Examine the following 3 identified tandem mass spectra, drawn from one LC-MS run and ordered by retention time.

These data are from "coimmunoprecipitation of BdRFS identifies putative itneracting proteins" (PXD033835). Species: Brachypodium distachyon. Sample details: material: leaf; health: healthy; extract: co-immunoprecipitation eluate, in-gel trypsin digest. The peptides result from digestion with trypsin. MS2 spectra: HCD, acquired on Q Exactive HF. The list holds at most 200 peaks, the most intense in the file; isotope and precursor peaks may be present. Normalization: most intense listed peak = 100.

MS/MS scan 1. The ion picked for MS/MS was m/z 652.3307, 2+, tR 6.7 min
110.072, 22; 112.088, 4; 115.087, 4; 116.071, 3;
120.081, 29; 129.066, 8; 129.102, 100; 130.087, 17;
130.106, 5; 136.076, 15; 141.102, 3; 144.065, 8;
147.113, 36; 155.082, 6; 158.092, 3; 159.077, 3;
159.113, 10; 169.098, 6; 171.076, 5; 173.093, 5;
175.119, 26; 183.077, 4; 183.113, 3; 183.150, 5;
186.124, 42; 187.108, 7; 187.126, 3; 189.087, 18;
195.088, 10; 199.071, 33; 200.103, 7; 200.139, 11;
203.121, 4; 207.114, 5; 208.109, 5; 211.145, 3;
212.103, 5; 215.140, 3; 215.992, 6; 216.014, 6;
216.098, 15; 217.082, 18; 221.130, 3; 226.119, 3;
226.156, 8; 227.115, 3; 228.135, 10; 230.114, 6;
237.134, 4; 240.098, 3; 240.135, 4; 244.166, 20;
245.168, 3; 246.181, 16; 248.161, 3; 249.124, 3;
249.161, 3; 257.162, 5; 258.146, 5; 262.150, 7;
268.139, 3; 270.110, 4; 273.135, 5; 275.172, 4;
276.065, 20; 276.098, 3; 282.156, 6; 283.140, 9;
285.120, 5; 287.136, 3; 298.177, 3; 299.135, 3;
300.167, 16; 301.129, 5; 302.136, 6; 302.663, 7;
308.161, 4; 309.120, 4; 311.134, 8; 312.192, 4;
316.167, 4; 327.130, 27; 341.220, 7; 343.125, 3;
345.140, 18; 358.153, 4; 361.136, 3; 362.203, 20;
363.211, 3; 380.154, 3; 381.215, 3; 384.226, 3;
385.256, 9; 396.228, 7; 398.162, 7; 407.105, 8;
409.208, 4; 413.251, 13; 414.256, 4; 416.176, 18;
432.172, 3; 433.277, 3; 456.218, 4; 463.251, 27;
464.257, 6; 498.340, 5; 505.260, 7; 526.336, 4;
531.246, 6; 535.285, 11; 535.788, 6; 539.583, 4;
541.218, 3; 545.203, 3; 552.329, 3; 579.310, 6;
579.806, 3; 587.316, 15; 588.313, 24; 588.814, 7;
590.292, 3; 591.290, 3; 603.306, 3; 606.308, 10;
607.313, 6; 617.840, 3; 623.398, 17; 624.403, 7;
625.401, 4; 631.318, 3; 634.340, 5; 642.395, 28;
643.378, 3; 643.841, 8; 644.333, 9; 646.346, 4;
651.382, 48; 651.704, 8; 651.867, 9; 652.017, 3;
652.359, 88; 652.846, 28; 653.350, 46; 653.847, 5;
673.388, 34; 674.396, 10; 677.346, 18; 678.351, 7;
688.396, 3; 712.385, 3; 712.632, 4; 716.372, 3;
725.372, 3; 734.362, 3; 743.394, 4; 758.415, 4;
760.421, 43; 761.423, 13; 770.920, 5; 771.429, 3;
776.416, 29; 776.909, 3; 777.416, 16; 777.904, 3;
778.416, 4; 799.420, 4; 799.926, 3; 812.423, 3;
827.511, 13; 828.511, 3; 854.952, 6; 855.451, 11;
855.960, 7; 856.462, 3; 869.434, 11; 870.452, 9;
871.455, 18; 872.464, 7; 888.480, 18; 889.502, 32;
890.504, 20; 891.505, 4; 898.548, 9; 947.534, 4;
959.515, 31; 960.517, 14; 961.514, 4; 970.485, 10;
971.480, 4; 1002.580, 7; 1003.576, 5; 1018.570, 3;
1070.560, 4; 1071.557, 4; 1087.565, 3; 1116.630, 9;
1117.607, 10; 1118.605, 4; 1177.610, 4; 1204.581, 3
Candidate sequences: {"DTQAQSPITSQK": 0.99}
Share of listed intensity explained: 30%
Protein match: Acetyltransferase component of pyruvate dehydrogenase complex (LOC100839523, A0A0Q3F6U3)
Peaks accounted for:
y1: 147.113
y2: 275.172
y3: 362.203
y4: 463.251
y6: 673.388
y7: 760.421
y8: 888.480
y9: 959.515
y10: 1087.565
b2: 217.082
b3: 345.140
b4: 416.176
y1-H2O: 129.102
y1-NH3: 130.087
y2-H2O: 257.162
y2-NH3: 258.146
y7-NH3: 743.394
y8-NH3: 871.455
y10-H2O²⁺: 535.285
b2-H2O: 199.071
b3-H2O: 327.130
b4-H2O: 398.162
a2: 189.087
internal AQS: 287.136
internal SPI: 298.177
internal PIT: 312.192
y1-H2O 13C: 130.106
y4 13C: 464.257
y10-H2O²⁺ 13C: 535.788
y6 13C: 674.396
y7 13C: 761.423
y8-NH3 13C: 872.464
y9 13C: 960.517
y9 13C2: 961.514

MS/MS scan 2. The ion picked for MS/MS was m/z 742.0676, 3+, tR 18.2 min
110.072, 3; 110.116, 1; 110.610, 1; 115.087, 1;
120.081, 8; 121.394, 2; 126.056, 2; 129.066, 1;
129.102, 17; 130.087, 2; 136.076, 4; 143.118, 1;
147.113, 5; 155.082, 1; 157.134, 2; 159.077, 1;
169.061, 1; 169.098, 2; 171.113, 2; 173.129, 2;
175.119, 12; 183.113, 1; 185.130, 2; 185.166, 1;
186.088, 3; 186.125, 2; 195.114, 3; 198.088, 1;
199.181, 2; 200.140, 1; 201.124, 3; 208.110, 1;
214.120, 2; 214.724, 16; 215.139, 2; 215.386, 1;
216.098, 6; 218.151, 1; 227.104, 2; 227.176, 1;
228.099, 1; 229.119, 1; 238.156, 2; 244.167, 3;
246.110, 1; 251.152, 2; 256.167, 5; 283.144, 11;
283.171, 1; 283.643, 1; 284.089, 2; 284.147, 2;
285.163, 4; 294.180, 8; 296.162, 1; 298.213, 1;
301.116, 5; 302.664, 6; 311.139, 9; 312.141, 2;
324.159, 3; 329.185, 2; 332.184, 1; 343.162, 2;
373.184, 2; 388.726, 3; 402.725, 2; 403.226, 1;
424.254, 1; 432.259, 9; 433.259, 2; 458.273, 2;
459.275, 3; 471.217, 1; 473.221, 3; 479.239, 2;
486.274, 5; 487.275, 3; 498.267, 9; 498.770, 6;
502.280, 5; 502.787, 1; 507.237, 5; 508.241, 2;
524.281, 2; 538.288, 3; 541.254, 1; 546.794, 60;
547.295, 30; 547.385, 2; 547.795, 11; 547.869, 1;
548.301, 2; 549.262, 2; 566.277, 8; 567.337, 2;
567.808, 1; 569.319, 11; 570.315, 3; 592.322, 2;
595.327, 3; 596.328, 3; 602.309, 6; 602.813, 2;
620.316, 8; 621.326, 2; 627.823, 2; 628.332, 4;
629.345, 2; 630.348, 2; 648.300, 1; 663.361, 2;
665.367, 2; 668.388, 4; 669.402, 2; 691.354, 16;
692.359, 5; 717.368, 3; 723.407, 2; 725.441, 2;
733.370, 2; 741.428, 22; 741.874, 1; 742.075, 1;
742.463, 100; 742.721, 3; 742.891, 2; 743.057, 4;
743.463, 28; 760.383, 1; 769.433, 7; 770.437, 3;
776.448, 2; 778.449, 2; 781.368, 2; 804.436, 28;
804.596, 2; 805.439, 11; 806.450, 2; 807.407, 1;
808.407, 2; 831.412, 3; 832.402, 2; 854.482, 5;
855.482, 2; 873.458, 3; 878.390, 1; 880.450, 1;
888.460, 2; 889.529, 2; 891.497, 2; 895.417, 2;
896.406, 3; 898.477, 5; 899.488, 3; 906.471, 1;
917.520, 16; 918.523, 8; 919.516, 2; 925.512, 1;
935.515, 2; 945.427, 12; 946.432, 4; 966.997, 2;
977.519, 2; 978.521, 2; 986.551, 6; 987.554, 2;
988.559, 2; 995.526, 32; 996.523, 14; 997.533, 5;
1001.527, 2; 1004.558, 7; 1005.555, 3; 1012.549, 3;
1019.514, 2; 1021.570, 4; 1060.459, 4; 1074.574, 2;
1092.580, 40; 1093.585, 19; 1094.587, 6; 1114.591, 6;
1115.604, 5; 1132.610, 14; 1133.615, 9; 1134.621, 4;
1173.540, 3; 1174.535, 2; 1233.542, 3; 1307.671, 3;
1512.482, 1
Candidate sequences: {"GGGPTHLAILSQPPETVHGSLR": 0.99}
Share of listed intensity explained: 51%
Protein match: phosphoenolpyruvate carboxylase (LOC100836533, A0A0Q3JKL5)
Peaks accounted for:
y1: 175.119
y4: 432.259
y5: 569.319
y5²⁺: 285.163
y6: 668.388
y7: 769.433
y8: 898.477
y9: 995.526
y9²⁺: 498.267
y10: 1092.580
y10²⁺: 546.794
y12: 1307.671
b6: 507.237
b7: 620.316
b8: 691.354
b9: 804.436
b9²⁺: 402.725
b10: 917.520
b11: 1004.558
b12: 1132.610
y9-H2O: 977.519
y10-H2O: 1074.574
y10-NH3²⁺: 538.288
b7-H2O: 602.309
b11-H2O: 986.551
b12-H2O: 1114.591
b18-NH3²⁺: 888.460
a6: 479.239
a7: 592.322
a8: 663.361
a10: 889.529
internal GP: 155.082
internal LA-CO: 157.134
internal LS-CO: 173.129
internal LS-H2O: 183.113
internal LA: 185.130
internal PP: 195.114
internal SQ-H2O: 198.088
internal IL-CO: 199.181
internal LS: 201.124
internal SQ: 216.098
internal PE: 227.104
internal IL: 227.176
internal HL: 251.152
internal LAI: 298.213
immonium H: 110.072
b9²⁺ 13C: 403.226
y4 13C: 433.259
y9²⁺ 13C: 498.770
b6 13C: 508.241
y10²⁺ 13C: 547.295
y10²⁺ 13C2: 547.795
y10²⁺ 13C3: 548.301
b8 13C: 692.359
y7 13C: 770.437
b9 13C: 805.439
y8 13C: 899.488
b10 13C: 918.523
y9-H2O 13C: 978.521
b11-H2O 13C: 987.554
b11-H2O 13C2: 988.559
y9 13C: 996.523
y9 13C2: 997.533
b11 13C: 1005.555
y10 13C: 1093.585
y10 13C2: 1094.587
b12-H2O 13C: 1115.604
b12 13C: 1133.615
b12 13C2: 1134.621

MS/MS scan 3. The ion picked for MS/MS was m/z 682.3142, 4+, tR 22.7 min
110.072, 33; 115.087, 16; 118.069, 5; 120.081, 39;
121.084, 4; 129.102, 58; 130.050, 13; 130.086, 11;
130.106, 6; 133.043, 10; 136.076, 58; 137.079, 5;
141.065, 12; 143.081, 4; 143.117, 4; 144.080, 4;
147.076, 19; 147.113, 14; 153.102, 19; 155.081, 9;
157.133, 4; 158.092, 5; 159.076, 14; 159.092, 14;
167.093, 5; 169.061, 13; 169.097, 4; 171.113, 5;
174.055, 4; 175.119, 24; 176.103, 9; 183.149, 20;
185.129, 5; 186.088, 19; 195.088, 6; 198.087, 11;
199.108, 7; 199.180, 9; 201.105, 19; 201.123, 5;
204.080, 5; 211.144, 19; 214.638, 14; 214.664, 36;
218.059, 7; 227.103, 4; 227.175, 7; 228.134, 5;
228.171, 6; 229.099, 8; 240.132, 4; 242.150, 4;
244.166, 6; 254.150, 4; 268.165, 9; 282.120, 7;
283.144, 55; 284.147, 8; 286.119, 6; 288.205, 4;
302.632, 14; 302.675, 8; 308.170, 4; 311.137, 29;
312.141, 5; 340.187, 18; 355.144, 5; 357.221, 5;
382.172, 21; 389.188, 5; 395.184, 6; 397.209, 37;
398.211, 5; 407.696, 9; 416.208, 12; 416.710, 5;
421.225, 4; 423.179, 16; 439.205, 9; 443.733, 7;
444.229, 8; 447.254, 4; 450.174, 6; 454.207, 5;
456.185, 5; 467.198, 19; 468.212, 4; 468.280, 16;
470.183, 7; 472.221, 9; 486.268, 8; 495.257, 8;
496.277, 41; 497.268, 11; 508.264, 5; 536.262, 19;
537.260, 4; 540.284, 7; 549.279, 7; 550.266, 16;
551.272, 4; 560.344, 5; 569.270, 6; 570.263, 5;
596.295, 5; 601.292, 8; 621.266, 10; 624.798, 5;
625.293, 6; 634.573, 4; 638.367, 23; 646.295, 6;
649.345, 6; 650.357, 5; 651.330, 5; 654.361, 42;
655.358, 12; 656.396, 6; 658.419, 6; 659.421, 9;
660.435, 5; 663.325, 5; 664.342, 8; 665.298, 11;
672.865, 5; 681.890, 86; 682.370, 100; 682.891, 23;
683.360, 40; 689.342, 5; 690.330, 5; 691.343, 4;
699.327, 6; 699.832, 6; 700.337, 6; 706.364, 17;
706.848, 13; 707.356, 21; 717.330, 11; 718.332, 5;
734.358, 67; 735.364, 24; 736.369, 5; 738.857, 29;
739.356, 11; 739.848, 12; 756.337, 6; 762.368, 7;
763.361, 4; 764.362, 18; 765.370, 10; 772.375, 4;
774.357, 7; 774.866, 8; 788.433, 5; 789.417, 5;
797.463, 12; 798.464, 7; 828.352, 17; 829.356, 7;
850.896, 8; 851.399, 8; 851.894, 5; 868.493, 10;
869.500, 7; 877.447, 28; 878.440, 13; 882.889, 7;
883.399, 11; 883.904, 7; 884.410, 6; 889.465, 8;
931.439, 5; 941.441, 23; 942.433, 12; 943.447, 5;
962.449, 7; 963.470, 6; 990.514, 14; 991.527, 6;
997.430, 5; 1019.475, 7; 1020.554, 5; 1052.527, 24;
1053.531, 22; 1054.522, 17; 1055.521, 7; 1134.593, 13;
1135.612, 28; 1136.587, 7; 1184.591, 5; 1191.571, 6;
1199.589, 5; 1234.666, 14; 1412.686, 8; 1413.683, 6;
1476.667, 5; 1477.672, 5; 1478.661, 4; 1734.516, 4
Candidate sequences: {"ANSGHPGLPMGC[Carbamidomethyl]APMGHILYDEVM[Oxidation]R": 0.99}
Share of listed intensity explained: 31%
Protein match: transketolase (LOC100837200, I1H1V5)
Peaks accounted for:
y1: 175.119
y3: 421.225
y4: 550.266
y5: 665.298
y6: 828.352
y7: 941.441
y9: 1191.571
y9²⁺: 596.295
y10²⁺: 624.798
y11²⁺: 690.330
y12: 1476.667
y12²⁺: 738.857
y13²⁺: 774.357
y15²⁺: 882.889
b2: 186.088
b5: 467.198
b7: 621.266
b7²⁺: 311.137
b8: 734.358
b9²⁺: 416.208
b10: 962.449
b11: 1019.475
y3-CH4SO: 357.221
y4-CH4SO: 486.268
y5-CH4SO: 601.292
y12-CH4SO²⁺: 706.848
y15-CH4SO²⁺: 850.896
b2-NH3: 169.061
b5-NH3: 450.174
b7-NH3²⁺: 302.632
b8-NH3: 717.330
b9-NH3²⁺: 407.696
a2: 158.092
a5: 439.205
a8: 706.364
internal PGL: 268.165
internal SGH: 282.120
internal PMG: 286.119
internal GHI: 308.170
internal PMGH: 423.179
internal PMGHI: 536.262
internal PMGHIL: 649.345
immonium H: 110.072
immonium C(cam): 133.043
immonium Y: 136.076
immonium Y 13C: 137.079
b9²⁺ 13C: 416.710
internal PMGHI 13C: 537.260
y4 13C: 551.272
y12-CH4SO²⁺ 13C: 707.356
b8-NH3 13C: 718.332
b8 13C: 735.364
b8 13C2: 736.369
y12²⁺ 13C: 739.356
y13²⁺ 13C: 774.866
y6 13C: 829.356
y15-CH4SO²⁺ 13C: 851.399
y15-CH4SO²⁺ 13C2: 851.894
y12 13C: 1477.672